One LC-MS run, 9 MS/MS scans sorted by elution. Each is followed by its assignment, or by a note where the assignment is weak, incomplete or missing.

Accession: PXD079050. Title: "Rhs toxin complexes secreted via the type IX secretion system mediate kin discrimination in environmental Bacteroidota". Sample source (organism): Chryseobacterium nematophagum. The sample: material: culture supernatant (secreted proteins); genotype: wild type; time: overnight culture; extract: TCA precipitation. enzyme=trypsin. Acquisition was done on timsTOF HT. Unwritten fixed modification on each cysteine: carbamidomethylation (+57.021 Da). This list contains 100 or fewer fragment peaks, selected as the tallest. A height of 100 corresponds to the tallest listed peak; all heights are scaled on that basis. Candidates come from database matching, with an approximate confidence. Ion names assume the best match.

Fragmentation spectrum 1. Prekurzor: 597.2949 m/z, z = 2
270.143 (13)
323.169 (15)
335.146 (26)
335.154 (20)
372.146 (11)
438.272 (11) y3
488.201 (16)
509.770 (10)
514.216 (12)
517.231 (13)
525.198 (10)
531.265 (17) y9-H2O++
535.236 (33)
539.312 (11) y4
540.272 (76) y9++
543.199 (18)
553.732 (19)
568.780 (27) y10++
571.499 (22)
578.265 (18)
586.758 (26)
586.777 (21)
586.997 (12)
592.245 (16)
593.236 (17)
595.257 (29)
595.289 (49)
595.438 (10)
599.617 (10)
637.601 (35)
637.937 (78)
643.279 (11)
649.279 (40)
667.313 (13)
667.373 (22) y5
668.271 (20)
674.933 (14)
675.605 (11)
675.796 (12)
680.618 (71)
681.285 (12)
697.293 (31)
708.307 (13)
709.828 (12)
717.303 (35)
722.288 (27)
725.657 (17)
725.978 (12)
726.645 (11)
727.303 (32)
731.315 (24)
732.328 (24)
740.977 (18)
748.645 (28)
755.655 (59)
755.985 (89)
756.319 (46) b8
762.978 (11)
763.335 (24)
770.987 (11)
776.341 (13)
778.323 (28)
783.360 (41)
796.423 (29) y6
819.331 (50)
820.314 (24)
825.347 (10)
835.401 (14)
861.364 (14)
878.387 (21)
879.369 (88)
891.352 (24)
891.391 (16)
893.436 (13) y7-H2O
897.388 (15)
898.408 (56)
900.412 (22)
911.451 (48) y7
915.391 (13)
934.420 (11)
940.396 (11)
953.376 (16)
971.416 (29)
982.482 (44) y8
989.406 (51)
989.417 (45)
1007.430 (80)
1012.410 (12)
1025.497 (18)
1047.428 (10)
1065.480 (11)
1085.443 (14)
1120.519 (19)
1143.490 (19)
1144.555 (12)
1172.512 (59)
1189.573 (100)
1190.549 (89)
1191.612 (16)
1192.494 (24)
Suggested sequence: GGPADEQTYKK
Match probability: 0.90
Calculated mass: 1192.5724 Da | Error: +2.4 ppm | Share of listed intensity explained: 13% | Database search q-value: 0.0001 | Neutral mass: 1192.575 Da

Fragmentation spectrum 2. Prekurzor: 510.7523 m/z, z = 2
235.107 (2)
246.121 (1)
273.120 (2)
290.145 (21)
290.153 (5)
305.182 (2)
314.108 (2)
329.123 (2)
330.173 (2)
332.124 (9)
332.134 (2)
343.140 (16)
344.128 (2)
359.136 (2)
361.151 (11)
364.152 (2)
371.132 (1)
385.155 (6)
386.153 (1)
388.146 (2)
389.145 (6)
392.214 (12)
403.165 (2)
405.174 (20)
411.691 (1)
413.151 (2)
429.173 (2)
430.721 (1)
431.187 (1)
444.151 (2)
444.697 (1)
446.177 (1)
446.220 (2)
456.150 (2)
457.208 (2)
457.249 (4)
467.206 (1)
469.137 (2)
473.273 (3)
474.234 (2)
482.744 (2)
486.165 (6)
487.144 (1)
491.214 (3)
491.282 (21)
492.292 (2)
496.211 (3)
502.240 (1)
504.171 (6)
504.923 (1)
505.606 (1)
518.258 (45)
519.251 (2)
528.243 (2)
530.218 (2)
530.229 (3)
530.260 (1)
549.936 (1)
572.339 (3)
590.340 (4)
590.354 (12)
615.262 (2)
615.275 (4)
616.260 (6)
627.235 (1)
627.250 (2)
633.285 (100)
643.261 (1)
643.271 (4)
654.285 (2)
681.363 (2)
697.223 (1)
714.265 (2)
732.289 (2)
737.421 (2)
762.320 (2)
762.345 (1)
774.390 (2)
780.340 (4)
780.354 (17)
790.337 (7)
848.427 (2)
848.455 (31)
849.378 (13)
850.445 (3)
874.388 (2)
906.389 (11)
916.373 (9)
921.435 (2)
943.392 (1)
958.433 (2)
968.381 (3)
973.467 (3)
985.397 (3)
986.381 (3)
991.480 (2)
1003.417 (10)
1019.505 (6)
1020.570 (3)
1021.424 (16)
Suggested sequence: none found
Neutral mass: 1019.490 Da

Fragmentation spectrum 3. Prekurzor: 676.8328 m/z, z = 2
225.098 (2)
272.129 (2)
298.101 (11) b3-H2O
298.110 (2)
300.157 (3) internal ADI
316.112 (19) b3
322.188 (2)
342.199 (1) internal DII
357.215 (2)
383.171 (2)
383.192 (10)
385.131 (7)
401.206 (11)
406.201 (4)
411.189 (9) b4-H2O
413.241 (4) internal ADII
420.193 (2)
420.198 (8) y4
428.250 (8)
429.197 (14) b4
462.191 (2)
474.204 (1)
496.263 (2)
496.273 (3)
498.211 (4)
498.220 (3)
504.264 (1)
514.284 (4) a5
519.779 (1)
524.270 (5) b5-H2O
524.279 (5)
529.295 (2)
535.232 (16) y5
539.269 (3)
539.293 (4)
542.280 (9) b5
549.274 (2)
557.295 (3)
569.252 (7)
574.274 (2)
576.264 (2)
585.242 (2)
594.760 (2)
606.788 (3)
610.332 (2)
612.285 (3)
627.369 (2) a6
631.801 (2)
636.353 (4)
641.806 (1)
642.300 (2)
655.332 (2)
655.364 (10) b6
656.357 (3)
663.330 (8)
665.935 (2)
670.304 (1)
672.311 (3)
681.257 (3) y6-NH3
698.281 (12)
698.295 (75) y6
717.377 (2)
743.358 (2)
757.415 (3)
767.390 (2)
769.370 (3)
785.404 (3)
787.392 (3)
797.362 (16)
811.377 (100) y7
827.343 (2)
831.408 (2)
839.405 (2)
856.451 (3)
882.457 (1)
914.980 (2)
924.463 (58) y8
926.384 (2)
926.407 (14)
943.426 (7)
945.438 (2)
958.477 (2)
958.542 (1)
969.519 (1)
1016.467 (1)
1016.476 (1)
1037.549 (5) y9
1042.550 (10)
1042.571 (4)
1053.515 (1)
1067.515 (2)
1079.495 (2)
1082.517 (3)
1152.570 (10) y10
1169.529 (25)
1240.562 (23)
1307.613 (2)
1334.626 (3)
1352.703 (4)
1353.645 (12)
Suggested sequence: EADIILYDMGGR
Match probability: 0.99
Calculated mass: 1351.6442 Da | Error: +5.1 ppm | Share of listed intensity explained: 54% | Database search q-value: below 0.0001 | Neutral mass: 1351.651 Da

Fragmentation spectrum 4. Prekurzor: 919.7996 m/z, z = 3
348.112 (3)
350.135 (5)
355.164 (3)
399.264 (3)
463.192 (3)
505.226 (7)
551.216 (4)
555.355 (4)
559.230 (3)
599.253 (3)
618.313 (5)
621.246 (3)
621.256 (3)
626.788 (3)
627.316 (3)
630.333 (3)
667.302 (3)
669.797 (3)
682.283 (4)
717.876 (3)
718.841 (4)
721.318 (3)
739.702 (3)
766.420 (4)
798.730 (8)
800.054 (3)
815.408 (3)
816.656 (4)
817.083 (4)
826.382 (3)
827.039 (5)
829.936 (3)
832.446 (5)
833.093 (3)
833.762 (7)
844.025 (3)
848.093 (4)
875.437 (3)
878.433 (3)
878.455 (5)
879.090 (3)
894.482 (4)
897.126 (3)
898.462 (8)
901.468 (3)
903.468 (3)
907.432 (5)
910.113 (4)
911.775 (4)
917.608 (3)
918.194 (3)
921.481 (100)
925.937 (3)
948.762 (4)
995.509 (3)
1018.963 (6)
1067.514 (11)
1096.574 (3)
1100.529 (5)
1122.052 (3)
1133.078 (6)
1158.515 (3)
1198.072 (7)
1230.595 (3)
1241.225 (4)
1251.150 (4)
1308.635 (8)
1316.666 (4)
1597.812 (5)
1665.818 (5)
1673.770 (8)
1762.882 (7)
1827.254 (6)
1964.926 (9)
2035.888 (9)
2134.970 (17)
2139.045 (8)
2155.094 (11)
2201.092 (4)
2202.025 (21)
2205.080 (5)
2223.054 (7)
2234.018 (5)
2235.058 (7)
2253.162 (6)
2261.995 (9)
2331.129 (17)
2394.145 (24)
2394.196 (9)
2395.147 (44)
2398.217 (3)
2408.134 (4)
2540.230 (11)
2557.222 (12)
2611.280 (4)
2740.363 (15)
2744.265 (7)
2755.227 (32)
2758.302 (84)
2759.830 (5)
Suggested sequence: no reliable match
Neutral mass: 2756.377 Da

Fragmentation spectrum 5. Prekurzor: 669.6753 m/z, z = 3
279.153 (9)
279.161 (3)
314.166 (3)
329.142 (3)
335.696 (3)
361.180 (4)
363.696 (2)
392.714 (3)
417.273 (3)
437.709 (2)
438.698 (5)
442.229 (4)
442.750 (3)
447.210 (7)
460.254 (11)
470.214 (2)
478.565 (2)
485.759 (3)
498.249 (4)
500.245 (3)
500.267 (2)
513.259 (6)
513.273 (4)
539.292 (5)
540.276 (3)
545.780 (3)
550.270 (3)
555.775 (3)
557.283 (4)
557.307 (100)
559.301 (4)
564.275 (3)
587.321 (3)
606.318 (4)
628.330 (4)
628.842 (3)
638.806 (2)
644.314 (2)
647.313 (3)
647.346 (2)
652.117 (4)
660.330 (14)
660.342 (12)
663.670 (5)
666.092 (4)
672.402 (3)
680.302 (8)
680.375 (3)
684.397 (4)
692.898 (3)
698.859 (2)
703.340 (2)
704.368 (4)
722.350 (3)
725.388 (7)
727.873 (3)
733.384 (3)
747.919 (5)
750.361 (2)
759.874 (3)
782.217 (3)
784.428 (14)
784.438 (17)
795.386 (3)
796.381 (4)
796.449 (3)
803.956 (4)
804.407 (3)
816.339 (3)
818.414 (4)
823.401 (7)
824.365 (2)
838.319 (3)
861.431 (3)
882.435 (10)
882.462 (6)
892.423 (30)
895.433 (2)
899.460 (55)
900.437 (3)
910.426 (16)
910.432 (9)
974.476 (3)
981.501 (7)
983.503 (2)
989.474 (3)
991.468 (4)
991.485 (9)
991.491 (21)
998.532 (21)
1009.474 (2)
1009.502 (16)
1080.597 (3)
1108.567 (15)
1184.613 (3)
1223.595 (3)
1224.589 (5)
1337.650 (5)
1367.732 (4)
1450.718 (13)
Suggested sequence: not identified
Neutral mass: 2006.004 Da

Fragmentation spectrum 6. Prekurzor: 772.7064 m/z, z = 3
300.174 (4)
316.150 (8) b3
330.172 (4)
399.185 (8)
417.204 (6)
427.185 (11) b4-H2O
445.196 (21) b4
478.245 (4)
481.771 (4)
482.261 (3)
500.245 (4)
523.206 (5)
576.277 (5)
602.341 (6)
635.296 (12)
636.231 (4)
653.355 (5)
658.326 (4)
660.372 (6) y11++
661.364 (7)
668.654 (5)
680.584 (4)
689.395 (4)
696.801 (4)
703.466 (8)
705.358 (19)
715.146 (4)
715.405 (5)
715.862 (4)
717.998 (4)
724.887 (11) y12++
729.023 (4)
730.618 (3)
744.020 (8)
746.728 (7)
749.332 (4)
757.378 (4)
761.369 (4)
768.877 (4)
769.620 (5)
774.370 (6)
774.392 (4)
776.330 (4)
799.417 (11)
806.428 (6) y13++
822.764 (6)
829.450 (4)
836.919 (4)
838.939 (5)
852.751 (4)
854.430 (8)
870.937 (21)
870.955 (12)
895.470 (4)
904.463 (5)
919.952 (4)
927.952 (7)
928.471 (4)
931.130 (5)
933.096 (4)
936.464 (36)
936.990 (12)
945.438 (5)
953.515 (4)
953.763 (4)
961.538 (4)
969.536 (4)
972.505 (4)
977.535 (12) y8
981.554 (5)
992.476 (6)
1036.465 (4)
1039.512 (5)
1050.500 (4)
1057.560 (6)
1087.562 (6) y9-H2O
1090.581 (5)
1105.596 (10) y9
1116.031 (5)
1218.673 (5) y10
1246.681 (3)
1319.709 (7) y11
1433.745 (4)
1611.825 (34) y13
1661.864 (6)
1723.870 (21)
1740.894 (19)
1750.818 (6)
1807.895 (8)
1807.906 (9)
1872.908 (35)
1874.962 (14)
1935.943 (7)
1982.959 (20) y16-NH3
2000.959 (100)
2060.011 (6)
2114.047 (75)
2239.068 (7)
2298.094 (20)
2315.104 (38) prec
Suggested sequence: SDLEMQYETLQEELM(ox)ALKK isolated at M+1
Match probability: 0.85
Also possible: other (confidence 0.15)
Calculated mass: 2314.1073 Da | Share of listed intensity explained: 20% | Neutral mass: 2315.097 Da (M+1 peak)

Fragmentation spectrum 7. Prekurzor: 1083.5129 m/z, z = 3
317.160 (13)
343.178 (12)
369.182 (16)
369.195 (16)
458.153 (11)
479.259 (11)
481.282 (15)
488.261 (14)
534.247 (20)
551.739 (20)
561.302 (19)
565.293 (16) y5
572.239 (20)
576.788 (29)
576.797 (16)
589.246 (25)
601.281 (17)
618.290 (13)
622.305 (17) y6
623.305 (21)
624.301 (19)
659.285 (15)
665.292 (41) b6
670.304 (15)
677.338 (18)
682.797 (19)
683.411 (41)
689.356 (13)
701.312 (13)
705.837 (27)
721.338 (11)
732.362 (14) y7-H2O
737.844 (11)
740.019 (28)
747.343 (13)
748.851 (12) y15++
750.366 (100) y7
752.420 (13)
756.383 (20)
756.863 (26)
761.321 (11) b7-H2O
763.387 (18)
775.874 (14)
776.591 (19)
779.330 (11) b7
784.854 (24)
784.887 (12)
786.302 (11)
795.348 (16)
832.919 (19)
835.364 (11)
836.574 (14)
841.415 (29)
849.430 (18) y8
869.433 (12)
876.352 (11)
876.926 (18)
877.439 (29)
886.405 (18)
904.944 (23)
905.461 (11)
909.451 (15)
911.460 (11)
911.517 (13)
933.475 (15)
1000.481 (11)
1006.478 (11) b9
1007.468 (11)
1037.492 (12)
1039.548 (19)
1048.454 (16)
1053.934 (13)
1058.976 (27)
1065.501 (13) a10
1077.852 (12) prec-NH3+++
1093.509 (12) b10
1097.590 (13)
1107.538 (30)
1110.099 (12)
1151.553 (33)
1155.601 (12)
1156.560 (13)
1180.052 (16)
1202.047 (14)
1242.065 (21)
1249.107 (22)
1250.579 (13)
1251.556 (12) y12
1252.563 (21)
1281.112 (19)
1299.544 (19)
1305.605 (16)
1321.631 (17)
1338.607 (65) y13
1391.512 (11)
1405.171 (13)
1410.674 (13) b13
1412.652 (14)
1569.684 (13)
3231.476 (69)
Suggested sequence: IEGAMYNQVSGFITGIASASDTDAVQGTETSK
Match probability: 0.90
Calculated mass: 3247.5191 Da | Error: -0.7 ppm | Share of listed intensity explained: 20% | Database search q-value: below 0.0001 | Neutral mass: 3247.517 Da

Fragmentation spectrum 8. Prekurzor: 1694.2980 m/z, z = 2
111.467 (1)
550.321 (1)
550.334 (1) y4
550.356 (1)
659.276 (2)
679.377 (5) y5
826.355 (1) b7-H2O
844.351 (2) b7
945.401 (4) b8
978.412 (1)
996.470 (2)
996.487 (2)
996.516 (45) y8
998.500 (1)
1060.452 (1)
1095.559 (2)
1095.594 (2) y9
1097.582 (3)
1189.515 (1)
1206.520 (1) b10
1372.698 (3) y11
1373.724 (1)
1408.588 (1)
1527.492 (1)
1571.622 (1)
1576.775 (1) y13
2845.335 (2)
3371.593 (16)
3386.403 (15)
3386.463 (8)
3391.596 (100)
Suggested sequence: ETQNANWTNFYSNIQGFNYVPGYEYVLR
Match probability: 0.90
Calculated mass: 3386.5633 Da | Error: +5.4 ppm | Share of listed intensity explained: 29% | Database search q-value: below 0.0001 | Neutral mass: 3386.581 Da

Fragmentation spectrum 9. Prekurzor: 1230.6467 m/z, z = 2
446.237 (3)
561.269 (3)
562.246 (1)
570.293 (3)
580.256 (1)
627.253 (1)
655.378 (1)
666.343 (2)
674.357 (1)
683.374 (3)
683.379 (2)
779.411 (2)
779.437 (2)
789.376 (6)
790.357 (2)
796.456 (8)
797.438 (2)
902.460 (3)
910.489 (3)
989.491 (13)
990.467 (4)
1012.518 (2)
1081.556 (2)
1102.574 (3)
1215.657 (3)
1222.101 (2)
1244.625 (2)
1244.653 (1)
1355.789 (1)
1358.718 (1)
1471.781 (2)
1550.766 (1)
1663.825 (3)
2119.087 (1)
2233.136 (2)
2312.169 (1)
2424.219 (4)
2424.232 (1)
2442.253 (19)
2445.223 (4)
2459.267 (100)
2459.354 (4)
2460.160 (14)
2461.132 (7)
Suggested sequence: none found
Neutral mass: 2459.279 Da
Some peaks fit a peptide that may have been co-isolated: LNVNELINGNYLISLDLDNGQK (2+, m/z 1230.15): 446.24 y4, 683.37 b6, 789.38 y7, 796.46 b7, 902.46 y8, 989.49 y9, 1081.56 b10, 1102.57 y10, 1215.66 y11, 1244.63 b11, 1663.83 y15